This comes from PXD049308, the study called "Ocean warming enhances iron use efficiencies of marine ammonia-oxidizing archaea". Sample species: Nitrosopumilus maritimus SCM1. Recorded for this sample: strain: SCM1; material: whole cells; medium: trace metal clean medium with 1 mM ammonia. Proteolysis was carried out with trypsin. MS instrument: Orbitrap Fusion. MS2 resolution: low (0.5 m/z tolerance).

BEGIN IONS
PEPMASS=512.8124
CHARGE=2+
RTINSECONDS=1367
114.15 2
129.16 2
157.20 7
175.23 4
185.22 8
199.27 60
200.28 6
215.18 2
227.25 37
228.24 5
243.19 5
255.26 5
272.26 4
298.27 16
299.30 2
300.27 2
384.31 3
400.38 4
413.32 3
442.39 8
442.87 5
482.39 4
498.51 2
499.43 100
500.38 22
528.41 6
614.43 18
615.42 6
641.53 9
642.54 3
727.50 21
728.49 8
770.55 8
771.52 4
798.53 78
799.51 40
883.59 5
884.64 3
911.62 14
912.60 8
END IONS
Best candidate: ILALDPQVR (prob. 99%)
Modifications: none; Chemical formula: C46H81N13O13; Theoretical neutral mass: 1023.6077 Da; Share of listed intensity explained: 81%; Bonds covered: 6 of 8; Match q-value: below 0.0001; From protein: Roadblock/LAMTOR2 domain-containing protein (Nmar_0589, A9A356); Neutral mass: 1023.610 Da; Order not fixed by the main ion series: P6-V8
Fragment matches: {"175.23": "y1", "499.43": "y4", "614.43": "y5", "727.50": "y6", "798.53": "y7", "911.62": "y8", "227.25": "b2", "298.27": "b3", "157.20": "y1-18", "384.31": "y3-18", "482.39": "y4-17", "199.27": "a2", "500.38": "y4 iso1", "615.42": "y5 iso1", "728.49": "y6 iso1", "799.51": "y7 iso1", "912.60": "y8 iso1"}